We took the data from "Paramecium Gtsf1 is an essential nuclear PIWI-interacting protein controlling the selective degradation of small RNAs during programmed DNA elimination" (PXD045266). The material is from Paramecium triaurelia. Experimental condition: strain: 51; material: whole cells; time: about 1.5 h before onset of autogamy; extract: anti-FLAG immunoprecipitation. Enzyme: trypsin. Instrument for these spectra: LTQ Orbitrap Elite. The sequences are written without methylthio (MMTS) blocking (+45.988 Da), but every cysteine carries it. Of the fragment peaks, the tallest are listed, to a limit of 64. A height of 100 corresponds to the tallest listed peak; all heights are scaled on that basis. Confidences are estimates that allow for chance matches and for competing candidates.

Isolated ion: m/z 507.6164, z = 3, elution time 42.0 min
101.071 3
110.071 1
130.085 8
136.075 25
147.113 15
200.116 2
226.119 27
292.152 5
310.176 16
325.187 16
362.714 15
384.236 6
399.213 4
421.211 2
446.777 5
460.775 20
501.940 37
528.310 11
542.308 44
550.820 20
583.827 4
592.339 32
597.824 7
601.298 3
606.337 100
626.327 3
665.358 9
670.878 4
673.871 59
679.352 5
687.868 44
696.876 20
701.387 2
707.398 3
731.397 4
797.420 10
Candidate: RLNPSRPVYQYK (99%)
Mods: none; Theoretical neutral mass: 1519.8259 Da; Precursor error: +0.9 ppm; Backbone bonds with an ion: 7 of 11; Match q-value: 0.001; Peptide ends: one end was not made by the enzyme; Order taken from the database: R1-L2, P4-R6, P7-V8
Marked peaks:
- 147.113: y1
- 310.176: y2
- 601.298: y4
- 797.420: y6
- 399.213: y6++
- 626.327: y10++
- 384.236: b3
- 362.714: b6++
- 460.775: b8++
- 542.308: b9++
- 606.337: b10++
- 687.868: b11++
- 130.085: y1-NH3
- 421.211: y3-NH3
- 673.871: y11-H2O++
- 707.398: b6-NH3
- 597.824: b10-NH3++
- 679.352: b11-NH3++
- 501.940: precursor-NH3+++
- 325.187: internal-LNP
- 101.071: imm. Q
- 136.075: imm. Y